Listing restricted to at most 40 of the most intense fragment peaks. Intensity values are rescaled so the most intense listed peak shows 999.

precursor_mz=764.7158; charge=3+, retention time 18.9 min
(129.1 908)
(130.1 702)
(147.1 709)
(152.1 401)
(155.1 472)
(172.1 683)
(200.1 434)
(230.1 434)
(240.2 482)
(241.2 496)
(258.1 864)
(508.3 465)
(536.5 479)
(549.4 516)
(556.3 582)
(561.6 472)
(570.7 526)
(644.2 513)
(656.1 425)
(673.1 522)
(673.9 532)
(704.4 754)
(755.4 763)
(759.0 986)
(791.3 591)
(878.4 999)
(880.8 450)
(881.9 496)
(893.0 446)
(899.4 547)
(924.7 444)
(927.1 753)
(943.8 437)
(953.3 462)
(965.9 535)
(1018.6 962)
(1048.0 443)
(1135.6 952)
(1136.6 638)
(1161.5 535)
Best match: QEESSLKQQVEQSSASQTGIK
ID confidence: 99%
Monoisotopic mass: 2291.1241 Da; Error: +0.6 ppm; From protein: Serine/threonine-protein kinase WNK1 (WNK1, Q9H4A3); Measured neutral mass: 2291.126 Da
Peak annotations: 129.1 (y1-H2O); 147.1 (y1); 230.1 (a2); 258.1 (b2); 644.2 (b11++); 704.4 (y7); 759.0 (parent-H2O+++); 791.3 (y8); 878.4 (y9); 953.3 (y18++); 1135.6 (y11); 1136.6 (y11 isotope)

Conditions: This sample is of Homo sapiens origin. Sample details: strain: HEK; material: cell lysate; extract: GFP-Trap immunoprecipitation, on-bead trypsin/LysC digest; time: 2 days after transfection. The digesting enzyme was trypsin. The measurements used Orbitrap Fusion as the mass spectrometer and HCD for fragmentation. Fragments were measured at unit resolution, so match them within 0.5 m/z.